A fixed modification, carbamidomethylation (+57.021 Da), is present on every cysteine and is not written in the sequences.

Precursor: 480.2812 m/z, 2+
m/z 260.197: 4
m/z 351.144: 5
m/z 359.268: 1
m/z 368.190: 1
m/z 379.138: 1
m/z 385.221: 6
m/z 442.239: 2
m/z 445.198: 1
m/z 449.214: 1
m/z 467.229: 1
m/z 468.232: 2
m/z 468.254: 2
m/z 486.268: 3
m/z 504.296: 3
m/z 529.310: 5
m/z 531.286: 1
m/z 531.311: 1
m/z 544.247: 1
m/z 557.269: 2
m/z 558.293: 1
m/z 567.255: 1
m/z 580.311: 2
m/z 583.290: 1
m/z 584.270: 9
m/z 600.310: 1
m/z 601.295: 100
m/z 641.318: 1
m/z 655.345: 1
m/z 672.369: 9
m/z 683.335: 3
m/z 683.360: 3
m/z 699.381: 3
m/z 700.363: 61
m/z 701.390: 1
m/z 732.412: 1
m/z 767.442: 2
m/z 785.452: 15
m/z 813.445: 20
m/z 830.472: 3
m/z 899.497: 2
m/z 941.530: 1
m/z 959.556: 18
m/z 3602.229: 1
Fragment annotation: 601.295: b5; 700.363: b6; 813.445: b7; 959.556: p; 785.452: a7; 672.369: a6; 584.270: b5-NH3; 385.221: b3; 260.197: y2; 486.268: b4; 683.335: b6-NH3; 468.254: b4-H2O; 368.190: b3-NH3; 583.290: b5-H2O; 359.268: y3
What it could be:
1. RIDTDVIK (firm)
Modifications: none
Calculated mass: 958.5447 Da
Error: +3.2 ppm
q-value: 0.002
Neutral mass: 958.548 Da
Stretches of unproven order: R1-D3

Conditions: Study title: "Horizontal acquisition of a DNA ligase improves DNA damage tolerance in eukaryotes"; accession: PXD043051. Derived from Adineta vaga. Conditions of this sample: material: whole animal soluble protein extract. Protease for the digest: trypsin. Instrument = timsTOF Pro.